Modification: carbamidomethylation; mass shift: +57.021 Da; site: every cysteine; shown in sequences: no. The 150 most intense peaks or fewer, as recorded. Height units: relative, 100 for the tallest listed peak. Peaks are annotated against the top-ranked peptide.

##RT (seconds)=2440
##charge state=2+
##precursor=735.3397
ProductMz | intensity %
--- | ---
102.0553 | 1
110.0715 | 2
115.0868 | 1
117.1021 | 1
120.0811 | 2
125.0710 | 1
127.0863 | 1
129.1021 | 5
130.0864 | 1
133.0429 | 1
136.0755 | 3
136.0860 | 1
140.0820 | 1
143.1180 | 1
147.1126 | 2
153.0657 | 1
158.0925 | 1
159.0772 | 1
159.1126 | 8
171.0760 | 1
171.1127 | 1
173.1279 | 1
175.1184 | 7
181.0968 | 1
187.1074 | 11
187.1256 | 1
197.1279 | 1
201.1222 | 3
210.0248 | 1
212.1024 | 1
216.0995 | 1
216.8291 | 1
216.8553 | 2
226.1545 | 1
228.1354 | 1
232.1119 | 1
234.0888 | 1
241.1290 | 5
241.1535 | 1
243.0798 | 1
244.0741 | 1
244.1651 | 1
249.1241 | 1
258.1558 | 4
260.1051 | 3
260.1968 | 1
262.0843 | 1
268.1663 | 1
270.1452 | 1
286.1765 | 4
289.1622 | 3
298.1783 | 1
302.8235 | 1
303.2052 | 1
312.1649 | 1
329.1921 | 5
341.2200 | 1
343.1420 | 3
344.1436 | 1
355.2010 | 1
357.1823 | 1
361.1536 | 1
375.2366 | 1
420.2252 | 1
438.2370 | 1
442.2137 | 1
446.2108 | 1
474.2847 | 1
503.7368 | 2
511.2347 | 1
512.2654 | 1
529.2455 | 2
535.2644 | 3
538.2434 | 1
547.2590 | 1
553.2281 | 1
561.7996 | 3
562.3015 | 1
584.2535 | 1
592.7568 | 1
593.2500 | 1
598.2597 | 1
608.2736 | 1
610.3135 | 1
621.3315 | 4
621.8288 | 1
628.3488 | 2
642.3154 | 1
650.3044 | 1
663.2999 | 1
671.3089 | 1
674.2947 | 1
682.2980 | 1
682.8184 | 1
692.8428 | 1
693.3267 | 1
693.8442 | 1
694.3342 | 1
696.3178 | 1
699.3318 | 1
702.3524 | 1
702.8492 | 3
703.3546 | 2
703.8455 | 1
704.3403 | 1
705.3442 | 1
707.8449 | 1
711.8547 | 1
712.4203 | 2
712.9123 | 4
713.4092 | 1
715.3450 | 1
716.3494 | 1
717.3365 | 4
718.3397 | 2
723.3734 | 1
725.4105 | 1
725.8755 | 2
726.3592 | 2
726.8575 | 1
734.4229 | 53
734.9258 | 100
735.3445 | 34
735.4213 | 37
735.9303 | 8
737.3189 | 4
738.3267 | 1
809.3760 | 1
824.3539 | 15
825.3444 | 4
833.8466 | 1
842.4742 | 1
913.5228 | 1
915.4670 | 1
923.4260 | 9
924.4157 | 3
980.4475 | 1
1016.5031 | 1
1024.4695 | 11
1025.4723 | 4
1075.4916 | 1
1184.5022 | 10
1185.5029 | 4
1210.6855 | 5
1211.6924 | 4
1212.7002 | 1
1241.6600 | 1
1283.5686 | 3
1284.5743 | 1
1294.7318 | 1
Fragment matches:
| m/z | ion |
|---|---|
| 175.12 | y1 +R |
| 375.24 | y3 +TV |
| 535.26 | y4 +C |
| 737.32 | y6 +SD |
| 824.35 | y7 +S |
| 923.43 | y8 +V |
| 1024.47 | y9 +T |
| 1184.50 | y10 +C |
| 592.76 | y10²⁺ |
| 1283.57 | y11 +V |
| 187.11 | b2 +SV |
| 286.18 | b3 +V |
| 446.21 | b4 +C |
| 547.26 | b5 +T |
| 158.09 | y1-NH3 |
| 503.74 | y9-H2O²⁺ |
| 682.82 | y12-H2O²⁺ |
| 268.17 | b3-H2O |
| 529.25 | b5-H2O |
| 715.35 | b7-H2O |
| 159.11 | a2 |
| 173.13 | internal TV-CO |
| 201.12 | internal TV |
| 232.11 | internal VC-CO |
| 234.09 | internal CT-CO |
| 244.07 | internal CT-H2O |
| 260.11 | internal VC |
| 262.08 | internal CT |
| 343.14 | internal VCT-H2O |
| 361.15 | internal VCT |
| 133.04 | immonium C(cam) |
| 344.14 | internal VCT-H2O+i |
| 738.33 | y6+i |
| 1025.47 | y9+i |
| 1185.50 | y10+i |
| 1284.57 | y11+i |
Best candidate: SVVCTVSSDCTVR (near certain)
Modifications: only the fixed ones; Elemental formula: C57H100N18O23S2; Theoretical neutral mass: 1468.6650 Da; Mass error: -0.1 ppm; Matched intensity: 24%; Backbone bonds with an ion: 9 of 12; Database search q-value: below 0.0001; Species: Mus musculus; Stretches of unproven order: S1-V2, S8-D9, T11-V12

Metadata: The material is from Mus musculus. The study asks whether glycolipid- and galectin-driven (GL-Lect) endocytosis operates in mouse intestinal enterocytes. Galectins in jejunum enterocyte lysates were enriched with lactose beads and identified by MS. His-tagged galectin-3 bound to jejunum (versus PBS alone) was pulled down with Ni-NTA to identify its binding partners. Sample conditions: strain: C57BL/6; material: jejunum enterocytes. Protease: trypsin. Peptide fragmentation: HCD.